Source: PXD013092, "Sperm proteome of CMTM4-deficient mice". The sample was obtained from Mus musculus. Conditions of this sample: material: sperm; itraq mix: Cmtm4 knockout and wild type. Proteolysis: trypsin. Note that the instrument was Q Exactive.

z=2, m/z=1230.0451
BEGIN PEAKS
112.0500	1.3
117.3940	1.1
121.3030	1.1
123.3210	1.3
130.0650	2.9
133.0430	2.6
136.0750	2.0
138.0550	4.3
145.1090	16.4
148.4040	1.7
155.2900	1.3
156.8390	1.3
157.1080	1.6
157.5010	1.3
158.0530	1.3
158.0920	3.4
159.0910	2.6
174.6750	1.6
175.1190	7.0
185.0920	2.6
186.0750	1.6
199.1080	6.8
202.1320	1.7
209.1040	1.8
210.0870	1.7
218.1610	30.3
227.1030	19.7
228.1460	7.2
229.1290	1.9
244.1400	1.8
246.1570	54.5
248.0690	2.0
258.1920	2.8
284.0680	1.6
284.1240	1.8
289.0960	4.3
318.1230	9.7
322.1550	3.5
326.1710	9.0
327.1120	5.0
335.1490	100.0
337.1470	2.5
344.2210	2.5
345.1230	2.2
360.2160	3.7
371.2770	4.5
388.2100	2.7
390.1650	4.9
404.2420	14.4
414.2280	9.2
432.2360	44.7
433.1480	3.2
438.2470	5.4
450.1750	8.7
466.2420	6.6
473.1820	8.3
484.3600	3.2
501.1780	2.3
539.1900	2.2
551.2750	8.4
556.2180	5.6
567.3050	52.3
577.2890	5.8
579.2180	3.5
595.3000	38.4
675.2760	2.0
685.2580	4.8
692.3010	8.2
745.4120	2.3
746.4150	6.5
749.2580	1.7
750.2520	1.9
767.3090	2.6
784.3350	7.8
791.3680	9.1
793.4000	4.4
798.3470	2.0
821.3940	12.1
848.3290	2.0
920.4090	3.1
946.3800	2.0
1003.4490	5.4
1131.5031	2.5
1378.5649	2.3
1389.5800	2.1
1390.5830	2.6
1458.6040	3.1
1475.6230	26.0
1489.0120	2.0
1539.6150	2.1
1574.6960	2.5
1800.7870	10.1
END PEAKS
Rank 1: (itraq4)-TWYPEVPSC(cam)QM(ox)EVLEDC(cam)R
Estimated confidence: confident
Modified residues: an iTRAQ 4-plex tag on the N-terminus, carbamidomethylation on C9, oxidation on M11 and carbamidomethylation on C17 | Molecular formula: C102[13C]3H159N26[15N]O35S3 | Error: +1.3 ppm | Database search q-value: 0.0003 | Precursor neutral mass: 2458.076 Da | Order not fixed by the main ion series: P4-E5, P7-M11
Annotation:
mz,ion
133.04,C(cam) immonium
136.08,Y immonium
145.11,whole tag
157.11,y1-18
158.09,y1-17
159.09,W immonium
175.12,y1
185.09,internal-PS
199.11,internal-PE-28
218.16,a1
227.10,internal-PE
246.16,b1
248.07,internal-SC(cam)
289.10,internal-C(cam)Q
318.12,y2-17
326.17,internal-PEV
327.11,internal-PSC(cam)-18
335.15,y2
345.12,internal-PSC(cam)
390.17,internal-YPE
404.24,a2
414.23,b2-18
432.24,b2
433.15,y3-17
450.18,y3
473.18,internal-PSC(cam)Q
567.31,a3
577.29,b3-18
579.22,y4
595.30,b3
675.28,y5-17
692.30,y5
749.26,internal-PSC(cam)QM(ox)E
791.37,y6
793.40,a5
821.39,b5
920.41,y7
1003.45,y8-64
1131.50,y9-64
1378.56,y11-64
1475.62,y12-64
1539.62,y12
1574.70,y13-64
1800.79,y15-64